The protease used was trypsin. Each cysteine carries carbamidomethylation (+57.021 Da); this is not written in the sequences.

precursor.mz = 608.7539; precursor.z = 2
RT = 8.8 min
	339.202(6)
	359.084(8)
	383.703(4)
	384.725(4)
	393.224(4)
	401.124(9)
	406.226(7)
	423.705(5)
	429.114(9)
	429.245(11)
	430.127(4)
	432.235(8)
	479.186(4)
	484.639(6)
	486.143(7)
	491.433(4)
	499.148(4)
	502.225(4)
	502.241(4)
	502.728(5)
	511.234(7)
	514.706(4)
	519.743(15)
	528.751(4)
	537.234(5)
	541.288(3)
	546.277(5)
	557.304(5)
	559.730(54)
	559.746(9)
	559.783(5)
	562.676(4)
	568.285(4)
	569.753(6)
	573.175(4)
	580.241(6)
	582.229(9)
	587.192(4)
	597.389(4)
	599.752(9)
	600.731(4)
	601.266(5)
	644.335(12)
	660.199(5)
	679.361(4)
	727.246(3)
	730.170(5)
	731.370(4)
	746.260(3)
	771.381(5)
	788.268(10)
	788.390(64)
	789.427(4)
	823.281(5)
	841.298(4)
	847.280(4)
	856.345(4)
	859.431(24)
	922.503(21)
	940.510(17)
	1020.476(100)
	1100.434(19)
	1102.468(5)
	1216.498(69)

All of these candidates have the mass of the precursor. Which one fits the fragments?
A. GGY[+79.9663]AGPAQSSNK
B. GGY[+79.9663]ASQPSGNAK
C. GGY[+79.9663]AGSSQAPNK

Best fit: C
A count of matched b and y ions gives 7 for A, 5 for B and 13 for C.

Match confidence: very strong
What each peak is: y4 (429.25) | y5 (557.30) | y6 (644.34) | y7 (731.37) | y8 (788.39) | y9 (859.43) | y10 (1102.47) | y11^2+ (580.24) | b4 (429.11) | b5 (486.14) | b6 (573.18) | b7 (660.20) | b8 (788.27) | b9-H2O (841.30) | a4 (401.12) | parent-H2O^2+ (599.75) | parent (1216.50)